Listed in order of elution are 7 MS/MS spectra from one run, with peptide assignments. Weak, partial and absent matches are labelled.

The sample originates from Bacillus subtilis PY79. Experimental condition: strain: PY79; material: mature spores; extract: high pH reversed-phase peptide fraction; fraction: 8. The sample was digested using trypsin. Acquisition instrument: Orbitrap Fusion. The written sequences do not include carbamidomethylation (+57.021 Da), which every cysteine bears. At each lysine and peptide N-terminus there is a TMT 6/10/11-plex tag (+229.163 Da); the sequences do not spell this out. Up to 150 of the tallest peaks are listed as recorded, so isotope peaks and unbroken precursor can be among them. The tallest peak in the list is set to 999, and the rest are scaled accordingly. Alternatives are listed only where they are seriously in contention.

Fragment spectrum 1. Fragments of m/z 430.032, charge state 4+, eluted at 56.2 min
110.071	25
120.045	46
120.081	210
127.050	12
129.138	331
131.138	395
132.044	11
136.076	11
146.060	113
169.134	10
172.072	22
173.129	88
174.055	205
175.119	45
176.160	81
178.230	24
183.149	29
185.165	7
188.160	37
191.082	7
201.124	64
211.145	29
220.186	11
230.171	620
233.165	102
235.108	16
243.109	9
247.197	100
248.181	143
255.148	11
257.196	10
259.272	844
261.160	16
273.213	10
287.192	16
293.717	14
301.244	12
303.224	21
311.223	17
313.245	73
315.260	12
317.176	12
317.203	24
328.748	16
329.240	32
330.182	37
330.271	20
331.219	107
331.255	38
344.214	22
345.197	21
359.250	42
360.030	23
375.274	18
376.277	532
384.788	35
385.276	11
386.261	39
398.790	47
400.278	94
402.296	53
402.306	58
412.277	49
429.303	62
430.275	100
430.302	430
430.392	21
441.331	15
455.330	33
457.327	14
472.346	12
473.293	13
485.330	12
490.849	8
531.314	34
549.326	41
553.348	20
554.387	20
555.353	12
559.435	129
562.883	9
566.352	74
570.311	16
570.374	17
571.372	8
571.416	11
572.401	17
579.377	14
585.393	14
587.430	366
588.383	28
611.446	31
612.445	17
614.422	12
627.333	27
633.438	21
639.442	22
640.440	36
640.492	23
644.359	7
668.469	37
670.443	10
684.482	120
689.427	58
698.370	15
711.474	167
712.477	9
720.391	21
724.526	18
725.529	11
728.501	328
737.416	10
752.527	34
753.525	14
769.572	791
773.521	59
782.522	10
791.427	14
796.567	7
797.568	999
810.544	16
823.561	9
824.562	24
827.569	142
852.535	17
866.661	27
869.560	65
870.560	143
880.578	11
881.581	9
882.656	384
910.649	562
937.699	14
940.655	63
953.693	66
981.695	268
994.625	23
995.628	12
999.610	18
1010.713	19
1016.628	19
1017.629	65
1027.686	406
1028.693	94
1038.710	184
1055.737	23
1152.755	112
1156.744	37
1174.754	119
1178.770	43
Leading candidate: KPIIAGNWK with an M+3 precursor [99%]
Calculated monoisotopic mass: 1713.0910 Da | Matched intensity: 47%
What each peak is:
ion	m/z
reporter ion	129.138
reporter ion	131.138
whole tag	230.171
int AGN	243.109
y(1)-NH3	359.250
y(1)	376.277
a(1)	559.435
b(1)	587.430
b(2)	684.482
a(3)	769.572
b(3)	797.568
a(4)	882.656
b(4)	910.649
a(5)	953.693
b(5)	981.695
a(6)	1010.713
b(6)	1038.710
b(7)	1152.755

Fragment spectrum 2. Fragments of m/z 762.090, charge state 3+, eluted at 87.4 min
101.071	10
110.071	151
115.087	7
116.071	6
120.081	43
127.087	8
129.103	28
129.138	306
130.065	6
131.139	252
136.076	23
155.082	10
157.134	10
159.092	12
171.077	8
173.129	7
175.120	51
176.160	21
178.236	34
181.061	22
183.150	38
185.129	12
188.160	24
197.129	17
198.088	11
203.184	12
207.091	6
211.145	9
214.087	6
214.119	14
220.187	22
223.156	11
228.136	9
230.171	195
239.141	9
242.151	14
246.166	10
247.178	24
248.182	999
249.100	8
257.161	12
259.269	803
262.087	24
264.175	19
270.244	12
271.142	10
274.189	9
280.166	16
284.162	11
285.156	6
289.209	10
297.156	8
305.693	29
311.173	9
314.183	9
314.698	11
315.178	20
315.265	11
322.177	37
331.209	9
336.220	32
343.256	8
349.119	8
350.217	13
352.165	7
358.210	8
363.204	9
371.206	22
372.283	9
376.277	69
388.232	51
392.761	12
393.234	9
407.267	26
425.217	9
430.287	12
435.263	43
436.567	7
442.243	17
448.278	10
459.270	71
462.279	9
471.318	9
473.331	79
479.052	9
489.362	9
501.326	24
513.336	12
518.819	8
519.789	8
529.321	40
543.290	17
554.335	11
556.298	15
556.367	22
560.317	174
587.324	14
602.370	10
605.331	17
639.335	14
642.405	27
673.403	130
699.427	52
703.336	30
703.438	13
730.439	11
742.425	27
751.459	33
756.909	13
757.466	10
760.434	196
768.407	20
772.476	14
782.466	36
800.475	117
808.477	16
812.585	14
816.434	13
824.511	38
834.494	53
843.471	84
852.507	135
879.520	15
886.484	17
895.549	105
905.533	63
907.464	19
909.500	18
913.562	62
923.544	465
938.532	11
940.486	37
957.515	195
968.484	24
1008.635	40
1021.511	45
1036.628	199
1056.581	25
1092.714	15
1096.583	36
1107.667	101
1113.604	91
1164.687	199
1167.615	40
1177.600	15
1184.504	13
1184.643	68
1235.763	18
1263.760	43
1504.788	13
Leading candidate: Q(-17.03)LPISTAIAGVNM(+15.99)SLTAGGVR [70%]
What each peak is:
ion	m/z
reporter ion	129.138
reporter ion	131.139
y(1)	175.120
int GGV	214.119
int AGV	228.136
whole tag	230.171
int IAG	242.151
y(2)-NH3	257.161
int GVN	271.142
y(2)	274.189
int AGGV	285.156
y(3)-NH3	314.183
y(3)	331.209
int NM(+15.99)S	349.119
y(4)-NH3	371.206
y(4)	388.232
y(5)-NH3	442.243
y(5)	459.270
y(6)-NH3	543.290
y(6)	560.317
y(7)	673.403
y(8)-H2O	742.425
b(5)	751.459
y(8)	760.434
a(6)	824.511
b(6)-H2O	834.494
y(9)-CH4SO	843.471
b(6)	852.507
a(7)	895.549
b(7)-H2O	905.533
y(9)	907.464
b(7)	923.544
y(10)-CH4SO	957.515
a(8)	1008.635
y(10)	1021.511
b(8)	1036.628
y(11)-CH4SO	1056.581
b(9)	1107.667
y(12)-CH4SO	1113.604
b(10)	1164.687
y(12)	1177.600
y(13)-CH4SO	1184.643
a(11)	1235.763
b(11)	1263.760

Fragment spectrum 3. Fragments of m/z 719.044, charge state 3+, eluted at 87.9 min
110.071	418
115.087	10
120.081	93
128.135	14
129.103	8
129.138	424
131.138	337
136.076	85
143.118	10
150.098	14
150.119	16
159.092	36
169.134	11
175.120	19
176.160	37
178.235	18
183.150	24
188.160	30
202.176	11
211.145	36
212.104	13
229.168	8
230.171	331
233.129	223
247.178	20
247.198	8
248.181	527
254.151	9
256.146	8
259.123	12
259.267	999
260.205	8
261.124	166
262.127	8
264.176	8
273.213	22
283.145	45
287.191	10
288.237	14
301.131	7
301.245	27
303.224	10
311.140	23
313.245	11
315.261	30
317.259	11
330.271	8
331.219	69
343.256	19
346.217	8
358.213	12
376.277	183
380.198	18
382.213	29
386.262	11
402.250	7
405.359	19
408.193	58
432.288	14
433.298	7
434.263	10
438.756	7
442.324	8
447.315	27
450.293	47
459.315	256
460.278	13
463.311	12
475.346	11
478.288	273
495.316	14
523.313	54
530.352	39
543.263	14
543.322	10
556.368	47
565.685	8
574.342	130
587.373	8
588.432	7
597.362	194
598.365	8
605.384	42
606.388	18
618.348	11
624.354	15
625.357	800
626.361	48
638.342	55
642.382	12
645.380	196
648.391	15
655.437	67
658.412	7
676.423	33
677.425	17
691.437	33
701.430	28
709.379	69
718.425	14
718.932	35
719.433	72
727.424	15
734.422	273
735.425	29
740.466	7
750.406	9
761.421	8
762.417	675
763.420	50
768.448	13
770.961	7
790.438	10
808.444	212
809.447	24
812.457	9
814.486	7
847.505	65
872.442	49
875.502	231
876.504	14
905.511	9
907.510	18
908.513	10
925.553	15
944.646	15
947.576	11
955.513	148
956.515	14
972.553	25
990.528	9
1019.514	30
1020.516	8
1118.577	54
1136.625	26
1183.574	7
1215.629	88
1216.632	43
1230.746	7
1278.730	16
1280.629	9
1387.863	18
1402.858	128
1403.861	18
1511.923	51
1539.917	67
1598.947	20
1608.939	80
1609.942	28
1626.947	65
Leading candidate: TFFHLPYFYADM(+15.99)K with an M+1 precursor [99%]
Calculated monoisotopic mass: 2153.1062 Da | Matched intensity: 61%
What each peak is:
ion	m/z
H immonium	110.071
F immonium	120.081
reporter ion	128.135
reporter ion	129.138
reporter ion	131.138
Y immonium	136.076
whole tag	230.171
a(1)	303.224
b(1)	331.219
y(1)	376.277
int PYF	408.193
a(2)	450.293
y(2)-CH4SO	459.315
b(2)-H2O	460.278
b(2)	478.288
y(2)	523.313
y(3)-CH4SO	574.342
a(3)	597.362
a(3) M+1	598.365
b(3)	625.357
b(3) M+1	626.361
y(3)	638.342
y(4)-CH4SO	645.380
y(4)	709.379
a(4)	734.422
a(4) M+1	735.425
b(4)	762.417
b(4) M+1	763.420
y(5)-CH4SO	808.444
y(5)-CH4SO M+1	809.447
a(5)	847.505
y(5)	872.442
b(5)	875.502
b(5) M+1	876.504
y(6)-CH4SO	955.513
y(6)-CH4SO M+1	956.515
b(6)	972.553
y(6)	1019.514
y(6) M+1	1020.516
y(7)-CH4SO	1118.577
y(8)-CH4SO	1215.629
y(8)-CH4SO M+1	1216.632

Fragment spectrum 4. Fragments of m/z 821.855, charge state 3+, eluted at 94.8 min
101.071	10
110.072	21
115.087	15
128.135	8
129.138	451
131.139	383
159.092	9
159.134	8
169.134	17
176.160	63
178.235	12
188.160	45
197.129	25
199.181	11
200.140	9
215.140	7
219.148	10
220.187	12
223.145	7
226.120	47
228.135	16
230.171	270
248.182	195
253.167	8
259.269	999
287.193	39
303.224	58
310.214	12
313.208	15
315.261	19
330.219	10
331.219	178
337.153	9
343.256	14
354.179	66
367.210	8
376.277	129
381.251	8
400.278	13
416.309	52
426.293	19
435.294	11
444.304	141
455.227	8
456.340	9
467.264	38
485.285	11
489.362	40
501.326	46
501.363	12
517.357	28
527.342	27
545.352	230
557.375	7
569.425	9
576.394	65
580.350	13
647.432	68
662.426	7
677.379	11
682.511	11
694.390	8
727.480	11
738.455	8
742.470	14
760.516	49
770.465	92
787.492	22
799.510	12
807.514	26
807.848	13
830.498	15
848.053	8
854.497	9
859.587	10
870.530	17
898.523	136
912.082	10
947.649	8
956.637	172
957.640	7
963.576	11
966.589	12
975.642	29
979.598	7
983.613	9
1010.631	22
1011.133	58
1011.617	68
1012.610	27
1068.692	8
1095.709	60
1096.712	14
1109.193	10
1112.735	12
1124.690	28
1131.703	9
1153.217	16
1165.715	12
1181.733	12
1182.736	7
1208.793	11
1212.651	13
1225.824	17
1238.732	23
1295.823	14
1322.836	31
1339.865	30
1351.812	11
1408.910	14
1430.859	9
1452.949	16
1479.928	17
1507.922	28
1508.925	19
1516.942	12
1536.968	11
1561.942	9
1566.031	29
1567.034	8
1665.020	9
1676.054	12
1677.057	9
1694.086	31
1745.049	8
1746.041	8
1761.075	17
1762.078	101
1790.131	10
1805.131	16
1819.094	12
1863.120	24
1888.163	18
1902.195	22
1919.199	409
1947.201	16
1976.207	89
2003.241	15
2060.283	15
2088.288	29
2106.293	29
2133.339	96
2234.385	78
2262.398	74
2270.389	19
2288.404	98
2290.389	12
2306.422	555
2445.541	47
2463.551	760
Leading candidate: TITPQQLINIRPVIASIK [99%]
Calculated monoisotopic mass: 2462.5354 Da | Matched intensity: 57%
What each peak is:
ion	m/z
Q immonium	101.071
reporter ion	128.135
reporter ion	129.138
reporter ion	131.139
whole tag	230.171
a(1)	303.224
int PVI	310.214
b(1)	331.219
int PQQ	354.179
y(1)	376.277
int PVIA	381.251
a(2)	416.309
b(2)-H2O	426.293
b(2)	444.304
int TPQQ	455.227
int PQQL	467.264
y(2)	489.362
a(3)	517.357
b(3)-H2O	527.342
b(3)	545.352
y(3)	576.394
int PQQLI	580.350
y(4)	647.432
int PQQLIN	694.390
a(5)	742.470
y(5)	760.516
b(5)	770.465
y(6)	859.587
a(6)	870.530
b(6)	898.523
y(7)	956.637
y(7) M+1	957.640
b(16)-NH3++	979.598
a(7)	983.613
y(16)++	1010.631
b(7)	1011.617
y(8)-NH3	1095.709
y(8)-NH3 M+1	1096.712
y(8)	1112.735
b(8)	1124.690
y(9)-NH3	1208.793
y(9)	1225.824
b(9)	1238.732
y(10)-NH3	1322.836
y(10)	1339.865
b(10)	1351.812
y(11)	1452.949
a(11)	1479.928
b(11)	1507.922
b(11) M+1	1508.925
y(12)	1566.031
y(12) M+1	1567.034
y(13)	1694.086
y(14)-NH3	1805.131
b(15)	1888.163
y(15)-NH3	1902.195
y(15)	1919.199
y(16)-NH3	2003.241
a(17)	2060.283
b(17)	2088.288
y(17)	2133.339
precursor	2463.551

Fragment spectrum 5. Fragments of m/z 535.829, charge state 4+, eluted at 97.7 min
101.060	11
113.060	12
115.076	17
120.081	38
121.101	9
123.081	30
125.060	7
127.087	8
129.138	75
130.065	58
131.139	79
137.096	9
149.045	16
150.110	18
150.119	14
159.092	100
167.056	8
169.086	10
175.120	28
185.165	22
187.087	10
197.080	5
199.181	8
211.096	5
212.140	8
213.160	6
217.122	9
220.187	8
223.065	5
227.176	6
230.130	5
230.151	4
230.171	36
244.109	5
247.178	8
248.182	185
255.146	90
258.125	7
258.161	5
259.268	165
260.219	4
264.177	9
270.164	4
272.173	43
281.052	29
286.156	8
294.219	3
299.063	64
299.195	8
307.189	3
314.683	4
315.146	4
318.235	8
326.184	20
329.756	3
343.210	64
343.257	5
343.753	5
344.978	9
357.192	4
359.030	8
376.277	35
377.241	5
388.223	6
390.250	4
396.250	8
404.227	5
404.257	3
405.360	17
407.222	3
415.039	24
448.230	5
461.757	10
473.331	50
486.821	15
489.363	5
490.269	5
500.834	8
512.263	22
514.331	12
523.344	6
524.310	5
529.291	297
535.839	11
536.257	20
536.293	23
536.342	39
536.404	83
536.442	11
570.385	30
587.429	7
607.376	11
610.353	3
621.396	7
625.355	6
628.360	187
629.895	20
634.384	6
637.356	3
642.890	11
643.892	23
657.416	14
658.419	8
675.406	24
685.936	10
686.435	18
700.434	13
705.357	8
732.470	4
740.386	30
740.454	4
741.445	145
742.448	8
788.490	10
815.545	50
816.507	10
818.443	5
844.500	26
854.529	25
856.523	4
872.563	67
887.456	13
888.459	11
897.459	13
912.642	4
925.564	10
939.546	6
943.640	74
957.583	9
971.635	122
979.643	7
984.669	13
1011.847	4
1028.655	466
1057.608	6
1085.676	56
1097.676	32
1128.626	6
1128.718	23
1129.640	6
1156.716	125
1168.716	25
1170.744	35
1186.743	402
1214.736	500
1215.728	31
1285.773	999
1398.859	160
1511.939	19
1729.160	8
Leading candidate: KVEGVGWAILVWAPR with an M+1 precursor [99%]
Calculated monoisotopic mass: 2138.2770 Da | Matched intensity: 68%
What each peak is:
ion	m/z
reporter ion	129.138
reporter ion	131.139
W immonium	159.092
y(1)	175.120
int LV-CO	185.165
int IL-CO	199.181
int LV	213.160
int IL	227.176
int WA-CO	230.130
whole tag	230.171
int GW	244.109
y(2)-NH3	255.146
int WA	258.125
int VW-CO	258.161
y(2)	272.173
int VW	286.156
b(1)++	294.219
y(5)++	314.683
int GWA	315.146
y(3)-NH3	326.184
y(3)	343.210
b(2)++	343.753
int VWA	357.192
y(4)-NH3	512.263
y(4)	529.291
b(1)	587.429
y(5)	628.360
y(6)	741.445
y(6) M+1	742.448
b(3)	815.545
y(7)	854.529
b(4)	872.563
y(8)	925.564
a(5)	943.640
b(5)	971.635
b(6)	1028.655
a(7)	1186.743
b(7)	1214.736
b(7) M+1	1215.728
b(8)	1285.773
b(9)	1398.859
b(10)	1511.939

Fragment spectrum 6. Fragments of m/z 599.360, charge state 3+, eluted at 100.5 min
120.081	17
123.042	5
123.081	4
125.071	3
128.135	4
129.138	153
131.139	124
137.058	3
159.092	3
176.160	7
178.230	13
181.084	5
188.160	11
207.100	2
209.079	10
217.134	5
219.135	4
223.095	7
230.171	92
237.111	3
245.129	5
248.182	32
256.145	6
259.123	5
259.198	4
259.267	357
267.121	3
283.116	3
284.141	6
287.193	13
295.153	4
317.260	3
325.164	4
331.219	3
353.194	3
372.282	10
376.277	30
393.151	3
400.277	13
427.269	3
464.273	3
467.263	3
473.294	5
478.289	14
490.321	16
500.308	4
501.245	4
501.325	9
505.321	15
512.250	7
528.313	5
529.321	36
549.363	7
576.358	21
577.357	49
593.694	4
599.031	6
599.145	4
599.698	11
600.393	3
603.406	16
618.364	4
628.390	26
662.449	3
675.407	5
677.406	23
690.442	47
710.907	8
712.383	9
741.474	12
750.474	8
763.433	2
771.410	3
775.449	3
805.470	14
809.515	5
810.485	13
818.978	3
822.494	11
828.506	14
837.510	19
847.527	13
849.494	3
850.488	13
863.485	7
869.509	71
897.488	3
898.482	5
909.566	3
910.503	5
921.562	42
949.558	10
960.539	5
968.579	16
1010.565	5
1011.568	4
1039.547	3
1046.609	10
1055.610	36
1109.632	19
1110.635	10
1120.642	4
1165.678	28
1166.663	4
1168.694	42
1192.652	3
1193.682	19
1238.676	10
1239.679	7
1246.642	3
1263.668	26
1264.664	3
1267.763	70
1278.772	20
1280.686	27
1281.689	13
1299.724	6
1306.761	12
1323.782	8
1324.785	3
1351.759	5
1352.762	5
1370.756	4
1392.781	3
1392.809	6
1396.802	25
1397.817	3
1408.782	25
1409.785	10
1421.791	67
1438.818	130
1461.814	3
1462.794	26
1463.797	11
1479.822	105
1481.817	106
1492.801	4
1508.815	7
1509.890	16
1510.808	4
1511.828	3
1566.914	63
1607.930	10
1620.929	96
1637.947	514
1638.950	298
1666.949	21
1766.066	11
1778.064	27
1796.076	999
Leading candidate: unassigned

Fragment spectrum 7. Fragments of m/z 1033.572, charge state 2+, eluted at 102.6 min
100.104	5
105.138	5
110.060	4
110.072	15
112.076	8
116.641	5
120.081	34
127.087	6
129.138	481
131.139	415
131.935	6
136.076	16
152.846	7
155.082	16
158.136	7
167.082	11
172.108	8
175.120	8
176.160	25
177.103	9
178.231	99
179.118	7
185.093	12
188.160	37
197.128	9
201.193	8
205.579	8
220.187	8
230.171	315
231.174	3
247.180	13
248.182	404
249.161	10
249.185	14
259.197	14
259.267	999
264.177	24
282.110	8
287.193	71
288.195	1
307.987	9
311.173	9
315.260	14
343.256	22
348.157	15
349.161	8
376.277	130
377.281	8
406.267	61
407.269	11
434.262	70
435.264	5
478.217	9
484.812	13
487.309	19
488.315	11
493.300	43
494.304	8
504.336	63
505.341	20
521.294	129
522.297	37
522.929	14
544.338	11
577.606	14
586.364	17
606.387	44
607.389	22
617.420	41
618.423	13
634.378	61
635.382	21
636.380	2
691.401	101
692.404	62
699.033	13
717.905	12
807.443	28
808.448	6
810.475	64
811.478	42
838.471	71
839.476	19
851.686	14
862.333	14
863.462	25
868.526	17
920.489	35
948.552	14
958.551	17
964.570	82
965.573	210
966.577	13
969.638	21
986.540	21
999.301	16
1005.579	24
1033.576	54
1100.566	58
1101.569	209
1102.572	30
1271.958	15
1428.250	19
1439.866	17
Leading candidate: GFSLGFFDPSYLQK with an M+2 precursor [99%]
Calculated monoisotopic mass: 2063.1134 Da | Matched intensity: 57%
What each peak is:
ion	m/z
F immonium	120.081
reporter ion	129.138
reporter ion	131.139
Y immonium	136.076
whole tag	230.171
whole tag M+1	231.174
a(1)	259.197
b(1)	287.193
b(1) M+1	288.195
int PSY	348.157
y(1)	376.277
y(1) M+1	377.281
a(2)	406.267
a(2) M+1	407.269
b(2)	434.262
b(2) M+1	435.264
y(2)-NH3	487.309
y(2)-NH3 M+1	488.315
a(3)	493.300
a(3) M+1	494.304
y(2)	504.336
y(2) M+1	505.341
b(3)	521.294
b(3) M+1	522.297
a(4)	606.387
a(4) M+1	607.389
y(3)	617.420
y(3) M+1	618.423
b(4)	634.378
b(4) M+1	635.382
b(4) M+2	636.380
b(5)	691.401
b(5) M+1	692.404
a(6)	810.475
a(6) M+1	811.478
b(6)	838.471
b(6) M+1	839.476
y(6)	964.570
y(6) M+1	965.573
y(6) M+2	966.577
b(8)	1100.566
b(8) M+1	1101.569
b(8) M+2	1102.572